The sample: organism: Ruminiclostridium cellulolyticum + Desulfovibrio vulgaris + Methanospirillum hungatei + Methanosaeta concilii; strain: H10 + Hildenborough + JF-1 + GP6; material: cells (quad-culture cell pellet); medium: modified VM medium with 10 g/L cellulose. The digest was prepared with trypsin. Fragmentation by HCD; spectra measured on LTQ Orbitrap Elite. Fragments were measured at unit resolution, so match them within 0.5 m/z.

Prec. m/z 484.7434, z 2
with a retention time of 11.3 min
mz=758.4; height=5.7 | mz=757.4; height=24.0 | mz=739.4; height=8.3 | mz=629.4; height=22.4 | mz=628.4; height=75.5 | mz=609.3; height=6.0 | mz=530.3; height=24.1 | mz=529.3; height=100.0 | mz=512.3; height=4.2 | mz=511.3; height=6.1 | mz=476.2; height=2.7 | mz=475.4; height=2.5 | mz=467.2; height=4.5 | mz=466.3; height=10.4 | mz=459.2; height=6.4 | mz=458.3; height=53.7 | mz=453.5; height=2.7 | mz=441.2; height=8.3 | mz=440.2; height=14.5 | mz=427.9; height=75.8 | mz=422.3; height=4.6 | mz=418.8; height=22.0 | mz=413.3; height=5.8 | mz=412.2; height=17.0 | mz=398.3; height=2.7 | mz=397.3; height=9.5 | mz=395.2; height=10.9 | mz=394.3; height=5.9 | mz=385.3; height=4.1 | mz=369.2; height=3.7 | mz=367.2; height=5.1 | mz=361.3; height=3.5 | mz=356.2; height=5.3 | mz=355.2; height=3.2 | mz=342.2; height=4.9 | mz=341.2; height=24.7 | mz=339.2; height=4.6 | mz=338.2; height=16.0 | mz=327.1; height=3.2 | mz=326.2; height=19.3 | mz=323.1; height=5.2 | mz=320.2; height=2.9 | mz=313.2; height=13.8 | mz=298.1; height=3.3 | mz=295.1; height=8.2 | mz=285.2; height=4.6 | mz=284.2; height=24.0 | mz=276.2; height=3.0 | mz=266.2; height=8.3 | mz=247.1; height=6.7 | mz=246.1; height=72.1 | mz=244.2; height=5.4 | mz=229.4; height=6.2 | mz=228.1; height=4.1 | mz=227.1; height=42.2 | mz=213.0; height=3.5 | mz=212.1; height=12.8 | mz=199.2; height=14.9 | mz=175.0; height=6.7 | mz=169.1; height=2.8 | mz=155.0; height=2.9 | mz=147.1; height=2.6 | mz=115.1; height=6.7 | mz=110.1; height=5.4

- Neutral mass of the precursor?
  967.472 Da, obtained as 2 × (m/z − 1.00728).

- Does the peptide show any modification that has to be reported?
  No, nothing to report.

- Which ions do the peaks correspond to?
  175.0: y1
246.1: y2
361.3: y3
458.3: y4
529.3: y5
628.4: y6
757.4: y7
427.9: y8++
115.1: b2
212.1: b3
341.2: b4
440.2: b5
739.4: y7-H2O
418.8: y8-H2O++
323.1: b4-H2O
422.3: b5-H2O
313.2: a4
412.2: a5
459.2: y4 iso1
530.3: y5 iso1
629.4: y6 iso1
758.4: y7 iso1

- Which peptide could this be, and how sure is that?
  GGPEVAPDAR, high, 99%

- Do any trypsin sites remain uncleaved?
  No missed cleavages.

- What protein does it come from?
  Peptidase S74 domain-containing protein (Ccel_1517, B8I243, Ruminiclostridium cellulolyticum), residues 312 to 321.

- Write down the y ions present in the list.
  y1, y2, y3, y4, y5, y6, y7 and y8.